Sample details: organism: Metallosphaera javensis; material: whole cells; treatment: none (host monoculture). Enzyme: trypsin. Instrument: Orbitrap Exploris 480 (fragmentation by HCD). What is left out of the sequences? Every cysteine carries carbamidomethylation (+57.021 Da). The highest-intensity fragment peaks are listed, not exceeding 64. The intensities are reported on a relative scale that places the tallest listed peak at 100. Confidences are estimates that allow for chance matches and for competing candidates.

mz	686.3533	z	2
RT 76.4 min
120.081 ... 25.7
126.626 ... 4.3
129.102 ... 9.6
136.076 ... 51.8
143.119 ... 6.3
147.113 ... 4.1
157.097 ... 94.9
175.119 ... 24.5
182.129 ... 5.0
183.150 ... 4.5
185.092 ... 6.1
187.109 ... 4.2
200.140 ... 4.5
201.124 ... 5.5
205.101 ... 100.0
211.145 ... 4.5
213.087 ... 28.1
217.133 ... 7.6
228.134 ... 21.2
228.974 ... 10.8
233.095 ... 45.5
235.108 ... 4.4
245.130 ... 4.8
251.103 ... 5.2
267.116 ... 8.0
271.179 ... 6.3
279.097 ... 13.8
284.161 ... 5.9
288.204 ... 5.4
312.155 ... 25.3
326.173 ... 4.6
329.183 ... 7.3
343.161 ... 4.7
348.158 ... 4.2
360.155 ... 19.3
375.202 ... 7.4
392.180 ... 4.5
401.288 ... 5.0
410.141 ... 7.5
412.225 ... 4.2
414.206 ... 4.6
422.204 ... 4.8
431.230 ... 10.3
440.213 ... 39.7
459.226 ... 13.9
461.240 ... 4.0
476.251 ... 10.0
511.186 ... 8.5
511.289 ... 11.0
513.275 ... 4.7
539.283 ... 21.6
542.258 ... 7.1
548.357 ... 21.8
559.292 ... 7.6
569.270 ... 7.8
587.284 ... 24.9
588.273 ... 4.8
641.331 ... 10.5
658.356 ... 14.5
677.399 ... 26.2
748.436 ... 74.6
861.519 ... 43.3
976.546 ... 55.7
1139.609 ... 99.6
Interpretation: TMYDIAEFILR
Reliability: 99%
Other contenders: none close
Molecular formula: C63H98N14O18S; Calculated monoisotopic mass: 1370.6904 Da; Mass error: +1.2 ppm; Explained intensity: 55%; Bonds covered: 9 of 10; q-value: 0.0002; Precursor neutral mass: 1370.692 Da; Residues the ladder does not order: T1-M2
Ion assignments: 120.081 -> immonium F | 136.076 -> immonium Y | 175.119 -> y1 | 205.101 -> a2 | 233.095 -> b2 | 251.103 -> internal-YD-28 | 271.179 -> y2-17 | 279.097 -> internal-YD | 288.204 -> y2 | 348.158 -> internal-AEF | 392.180 -> internal-YDI | 401.288 -> y3 | 410.141 -> internal-MYD | 461.240 -> internal-IAEF | 511.186 -> b4 | 548.357 -> y4 | 677.399 -> y5 | 748.436 -> y6 | 861.519 -> y7 | 976.546 -> y8 | 1139.609 -> y9